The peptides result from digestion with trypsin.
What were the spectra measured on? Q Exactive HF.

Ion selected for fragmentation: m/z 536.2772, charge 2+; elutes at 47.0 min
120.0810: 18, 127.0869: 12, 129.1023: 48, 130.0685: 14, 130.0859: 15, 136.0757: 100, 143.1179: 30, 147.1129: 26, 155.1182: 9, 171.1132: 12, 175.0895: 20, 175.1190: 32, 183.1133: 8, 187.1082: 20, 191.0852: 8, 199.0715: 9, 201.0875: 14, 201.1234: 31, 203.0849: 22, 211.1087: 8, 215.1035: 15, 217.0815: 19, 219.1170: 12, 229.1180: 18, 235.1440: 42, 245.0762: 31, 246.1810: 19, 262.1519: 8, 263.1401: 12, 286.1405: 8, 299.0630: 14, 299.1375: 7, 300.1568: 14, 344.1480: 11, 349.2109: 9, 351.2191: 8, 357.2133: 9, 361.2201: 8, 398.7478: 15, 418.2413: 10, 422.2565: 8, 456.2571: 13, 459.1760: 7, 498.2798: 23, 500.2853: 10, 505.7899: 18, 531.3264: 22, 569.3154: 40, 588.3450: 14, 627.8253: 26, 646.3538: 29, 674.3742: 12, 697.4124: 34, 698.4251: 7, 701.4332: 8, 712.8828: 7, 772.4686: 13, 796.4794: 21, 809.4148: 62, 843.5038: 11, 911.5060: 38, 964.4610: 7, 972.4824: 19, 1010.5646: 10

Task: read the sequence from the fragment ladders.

A precursor at m/z 536.2772 with charge 2+ means a neutral mass of 1070.540 Da.

y ladder, read from the C-terminal end, beginning with water plus a proton (19.018):
y1 175.1190: +156.1012 = R
y? 418.2413: +243.1223 = a gap consistent with D + K, or R + S
y? 531.3264: +113.0851 = L/I
y? 646.3538: +115.0274 = D
y? 809.4148: +163.0610 = Y
y? 972.4824: +163.0676 = Y
How far from the last y ion to MH+? 99.06 = V

Together the steps give VYYDL[gap 243.1223]R, with each open stretch written as its mass. Each L may be isoleucine.

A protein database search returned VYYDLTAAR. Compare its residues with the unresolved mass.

243.1223 = TAA (calculated 243.122)
The peptide's calculated mass is 1070.540 Da.

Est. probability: 99%
Fragment ions: 136.0757 imm Y, 175.1190 y1, 235.1440 a2, 263.1401 b2, 357.2133 int LTAA, 418.2413 y4, 531.3264 y5, 646.3538 y6, 809.4148 y7, 972.4824 y8
Probable second peptide in the scan: DLAALGDKIR, charge 2, m/z 536.31; its peaks: 229.1180 b2, 300.1568 b3, 588.3450 y5, 701.4332 y6, 772.4686 y7, 843.5038 y8